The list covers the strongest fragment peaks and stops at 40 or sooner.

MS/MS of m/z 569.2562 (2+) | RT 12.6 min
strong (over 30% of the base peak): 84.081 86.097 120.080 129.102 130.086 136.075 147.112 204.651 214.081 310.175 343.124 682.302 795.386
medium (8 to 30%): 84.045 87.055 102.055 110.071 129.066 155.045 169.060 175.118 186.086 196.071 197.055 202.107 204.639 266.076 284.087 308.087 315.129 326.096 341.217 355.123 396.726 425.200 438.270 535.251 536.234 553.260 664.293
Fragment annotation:
147.112,y(1)
310.175,y(2)
425.200,y(3)
553.260,y(4)
682.302,y(5)
795.386,y(6)
214.081,b(2)
343.124,b(3)
129.102,y(1)-18
130.086,y(1)-17
535.251,y(4)-18
536.234,y(4)-17
664.293,y(5)-18
196.071,b(2)-18
197.055,b(2)-17
326.096,b(3)-17
129.066,a(1)
186.086,a(2)
315.129,a(3)
84.045,imm. E-18
84.081,imm. K-17
86.097,imm. L/I
87.055,imm. N
102.055,imm. E
136.075,imm. Y
Top hit: (ac)-NGELEQDYK - more likely than not
Neutral mass: 1136.498 Da

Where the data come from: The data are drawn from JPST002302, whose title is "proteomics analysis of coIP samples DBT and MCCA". In terms of species, the sample is from Mus musculus. Sample details: genotype: wild type; treatment: IgG control pull-down. The digest was prepared with trypsin. Data were collected with HCD fragmentation on Q Exactive.